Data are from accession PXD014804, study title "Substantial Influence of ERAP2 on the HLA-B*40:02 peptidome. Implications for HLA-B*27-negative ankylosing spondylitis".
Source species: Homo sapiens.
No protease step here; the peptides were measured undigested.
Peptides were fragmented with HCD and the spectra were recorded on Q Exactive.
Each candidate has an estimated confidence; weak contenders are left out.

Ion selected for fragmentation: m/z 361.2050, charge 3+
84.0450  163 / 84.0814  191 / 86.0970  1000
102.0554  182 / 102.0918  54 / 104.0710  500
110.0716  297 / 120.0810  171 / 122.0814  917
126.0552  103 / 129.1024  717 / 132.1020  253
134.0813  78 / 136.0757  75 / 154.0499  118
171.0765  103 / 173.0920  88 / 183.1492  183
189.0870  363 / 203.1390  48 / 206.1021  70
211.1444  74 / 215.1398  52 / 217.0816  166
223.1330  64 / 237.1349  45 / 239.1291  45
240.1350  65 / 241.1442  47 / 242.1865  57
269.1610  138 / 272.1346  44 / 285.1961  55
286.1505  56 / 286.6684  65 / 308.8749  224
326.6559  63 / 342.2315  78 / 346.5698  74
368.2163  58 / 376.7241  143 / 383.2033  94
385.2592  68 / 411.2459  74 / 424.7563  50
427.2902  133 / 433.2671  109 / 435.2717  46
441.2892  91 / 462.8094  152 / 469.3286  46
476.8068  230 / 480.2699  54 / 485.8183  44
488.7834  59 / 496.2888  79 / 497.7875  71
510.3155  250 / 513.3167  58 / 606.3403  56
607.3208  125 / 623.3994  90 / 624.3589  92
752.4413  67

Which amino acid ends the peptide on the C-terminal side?
Residue: leucine or isoleucine (L/I).

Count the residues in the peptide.
Residues: 9.

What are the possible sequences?
SEIKQINHL
Estimated confidence: confident

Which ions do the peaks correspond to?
[(84.0450, "imm. E-H2O"), (84.0814, "imm. K-NH3"), (86.0970, "imm. L/I"), (102.0554, "imm. E"), (110.0716, "imm. H"), (132.1020, "y1"), (189.0870, "a2"), (217.0816, "b2"), (240.1350, "y4-NH3++"), (269.1610, "y2"), (376.7241, "y6++"), (383.2033, "y3"), (424.7563, "y7-NH3++"), (433.2671, "y7++"), (488.7834, "y8-H2O++"), (496.2888, "y4"), (497.7875, "y8++"), (607.3208, "y5-NH3"), (752.4413, "y6")]

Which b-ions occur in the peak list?
b2.

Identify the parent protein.
E3 SUMO-protein ligase KIAA1586 (KIAA1586, Q9HCI6), residues 432 to 440.